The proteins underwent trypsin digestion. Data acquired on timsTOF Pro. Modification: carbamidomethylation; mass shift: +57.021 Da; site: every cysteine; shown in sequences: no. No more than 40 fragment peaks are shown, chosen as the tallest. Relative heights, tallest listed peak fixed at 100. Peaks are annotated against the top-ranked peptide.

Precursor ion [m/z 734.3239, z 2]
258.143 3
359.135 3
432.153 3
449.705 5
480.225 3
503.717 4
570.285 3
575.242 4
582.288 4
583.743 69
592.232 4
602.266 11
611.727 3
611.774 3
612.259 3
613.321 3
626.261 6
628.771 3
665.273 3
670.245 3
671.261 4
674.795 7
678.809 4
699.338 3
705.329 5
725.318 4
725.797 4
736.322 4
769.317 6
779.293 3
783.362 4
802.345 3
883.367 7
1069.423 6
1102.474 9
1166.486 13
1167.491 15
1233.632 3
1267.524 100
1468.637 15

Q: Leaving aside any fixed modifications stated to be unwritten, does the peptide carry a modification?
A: Reportable modification: yes; oxidation on M10.

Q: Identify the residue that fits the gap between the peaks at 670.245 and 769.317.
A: Spacing 99.072 -> valine (V), residue mass 99.068.

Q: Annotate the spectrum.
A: 575.242 = y10-NH3++; 583.743 = y10++; 670.245 = y5; 674.795 = y12-H2O++; 699.338 = b7; 725.318 = precursor-H2O++; 769.317 = y6; 883.367 = y7; 1069.423 = y9; 1102.474 = y10-CH4SO; 1166.486 = y10; 1167.491 = y10 13C; 1267.524 = y11

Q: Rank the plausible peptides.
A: TVTPGENVEM(ox)SCK (almost certain)

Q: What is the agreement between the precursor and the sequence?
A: Calculated m/z 734.3263 implies an error of -3.3 ppm.

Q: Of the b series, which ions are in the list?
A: b7.

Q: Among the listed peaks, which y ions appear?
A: y5, y6, y7, y9, y10 and y11.

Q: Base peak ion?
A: That's y11 at m/z 1267.524, in other words the last 11 residues (TPGENVEMSCK), charge 1+.